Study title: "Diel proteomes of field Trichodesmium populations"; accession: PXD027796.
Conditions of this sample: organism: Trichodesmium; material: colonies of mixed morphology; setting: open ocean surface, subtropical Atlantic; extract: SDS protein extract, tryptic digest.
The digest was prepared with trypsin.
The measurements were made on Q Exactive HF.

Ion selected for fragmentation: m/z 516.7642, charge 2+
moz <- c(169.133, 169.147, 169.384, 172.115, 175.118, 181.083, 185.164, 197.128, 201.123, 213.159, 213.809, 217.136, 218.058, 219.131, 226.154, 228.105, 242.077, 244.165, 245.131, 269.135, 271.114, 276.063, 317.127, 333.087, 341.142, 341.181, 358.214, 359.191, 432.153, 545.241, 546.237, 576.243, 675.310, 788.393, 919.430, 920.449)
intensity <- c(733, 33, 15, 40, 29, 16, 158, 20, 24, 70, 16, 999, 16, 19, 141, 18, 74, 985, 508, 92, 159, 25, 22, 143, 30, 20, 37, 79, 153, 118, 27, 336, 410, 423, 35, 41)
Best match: IMIVGC(cam)DPK
Probability: 0.99
Also possible: -
Modifications: carbamidomethylation on C6; Chemical formula: C44H77N11O13S2; Monoisotopic mass: 1031.5144 Da; Mass error: -0.5 ppm; Matched intensity: 75%; Bond coverage: 6 of 8; Neutral mass: 1031.514 Da; Residues the ladder does not order: G5-C6, P8-K9
Fragment annotation:
ion	m/z
internal IV-28	185.164
internal IV	213.159
a2	217.136
internal GC(cam)	218.058
y2-18	226.154
y2	244.165
b2	245.131
internal C(cam)D	276.063
internal VGC(cam)	317.127
internal GC(cam)D	333.087
y3-18	341.181
b3	358.214
y3	359.191
internal VGC(cam)D	432.153
y5	576.243
y6	675.310
y7	788.393
y8	919.430